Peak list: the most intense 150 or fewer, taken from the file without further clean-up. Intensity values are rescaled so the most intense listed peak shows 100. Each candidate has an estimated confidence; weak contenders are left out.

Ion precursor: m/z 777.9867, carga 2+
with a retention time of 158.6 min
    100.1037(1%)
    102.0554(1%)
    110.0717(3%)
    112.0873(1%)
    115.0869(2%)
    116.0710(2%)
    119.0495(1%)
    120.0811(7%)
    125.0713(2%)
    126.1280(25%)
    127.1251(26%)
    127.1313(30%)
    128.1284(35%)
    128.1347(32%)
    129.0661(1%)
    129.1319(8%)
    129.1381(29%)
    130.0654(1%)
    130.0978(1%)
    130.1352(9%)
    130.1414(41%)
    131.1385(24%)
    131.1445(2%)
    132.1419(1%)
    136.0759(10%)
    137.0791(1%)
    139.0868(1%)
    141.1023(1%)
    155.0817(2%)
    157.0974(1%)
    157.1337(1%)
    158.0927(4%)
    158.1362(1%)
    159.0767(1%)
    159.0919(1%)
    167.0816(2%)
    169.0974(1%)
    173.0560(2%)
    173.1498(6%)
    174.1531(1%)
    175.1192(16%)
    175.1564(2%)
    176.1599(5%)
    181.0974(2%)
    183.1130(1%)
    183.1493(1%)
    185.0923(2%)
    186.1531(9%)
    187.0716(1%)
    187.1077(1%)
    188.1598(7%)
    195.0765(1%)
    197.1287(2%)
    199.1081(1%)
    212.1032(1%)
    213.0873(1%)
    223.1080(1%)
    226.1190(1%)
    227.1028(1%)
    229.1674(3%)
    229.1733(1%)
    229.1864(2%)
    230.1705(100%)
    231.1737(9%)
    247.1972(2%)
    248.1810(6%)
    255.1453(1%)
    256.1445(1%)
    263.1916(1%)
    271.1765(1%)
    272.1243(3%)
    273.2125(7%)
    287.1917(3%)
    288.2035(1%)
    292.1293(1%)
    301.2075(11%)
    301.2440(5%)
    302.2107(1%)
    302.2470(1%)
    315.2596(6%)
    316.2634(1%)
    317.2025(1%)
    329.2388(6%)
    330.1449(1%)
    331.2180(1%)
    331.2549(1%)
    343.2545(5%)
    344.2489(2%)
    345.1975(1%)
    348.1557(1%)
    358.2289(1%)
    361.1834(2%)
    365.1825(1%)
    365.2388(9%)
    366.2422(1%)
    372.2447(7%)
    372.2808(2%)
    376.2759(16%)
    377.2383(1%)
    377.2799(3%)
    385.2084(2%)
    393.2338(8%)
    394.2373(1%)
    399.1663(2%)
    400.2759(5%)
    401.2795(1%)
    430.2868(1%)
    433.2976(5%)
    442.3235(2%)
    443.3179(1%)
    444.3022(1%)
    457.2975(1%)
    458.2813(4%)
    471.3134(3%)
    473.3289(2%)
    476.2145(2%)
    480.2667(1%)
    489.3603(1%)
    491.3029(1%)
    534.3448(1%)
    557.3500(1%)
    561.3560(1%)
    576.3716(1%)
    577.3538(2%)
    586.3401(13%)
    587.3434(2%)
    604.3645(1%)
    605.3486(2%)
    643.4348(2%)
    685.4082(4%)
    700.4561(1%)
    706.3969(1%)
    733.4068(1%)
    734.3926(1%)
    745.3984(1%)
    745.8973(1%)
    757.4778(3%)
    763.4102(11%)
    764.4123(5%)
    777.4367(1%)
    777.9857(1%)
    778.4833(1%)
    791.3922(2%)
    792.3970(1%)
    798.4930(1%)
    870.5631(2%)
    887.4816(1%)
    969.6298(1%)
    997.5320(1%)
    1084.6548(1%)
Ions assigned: 126.13: reporter | 127.13: reporter | 127.13: reporter | 128.13: reporter | 128.13: reporter | 129.13: reporter | 129.14: reporter | 130.14: reporter | 130.14: reporter | 131.14: reporter | 131.14: reporter | 132.14: reporter isotope | 230.17: intact tag | 231.17: intact tag isotope | 273.21: a1 | 301.21: b1 | 302.21: b1 isotope | 344.25: a2 | 372.24: b2 | 376.28: y1 | 377.28: y1 isotope | 433.30: y2 | 443.32: a3 | 471.31: b3 | 586.34: b4 | 587.34: b4 isotope | 643.43: y4 | 685.41: b5 | 700.46: y5 | 757.48: y6 | 777.99: p^2 | 778.48: p^2 isotope | 798.49: b6 | 870.56: y7 | 969.63: y8 | 1084.65: y9
Putative peptide: [+229.1629]-AAVDVIGGPLGK[+229.1629]
Conf.: almost certain
Modified residues: a TMT 6/10/11-plex tag on the N-terminus and a TMT 6/10/11-plex tag on K12; Formula: C65[13C]8H125N15[15N]2O19; Calculated monoisotopic mass: 1553.9547 Da; Matched intensity: 64%; Backbone bonds with an ion: 10 of 11; Measured neutral mass: 1553.959 Da; Stretches of unproven order: P9-L10

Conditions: The material is from Emiliania huxleyi. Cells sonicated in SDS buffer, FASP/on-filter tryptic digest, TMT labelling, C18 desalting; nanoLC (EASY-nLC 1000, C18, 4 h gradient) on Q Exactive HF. Proteolysis: trypsin. The measurements used Q Exactive HF as the mass spectrometer and HCD for fragmentation.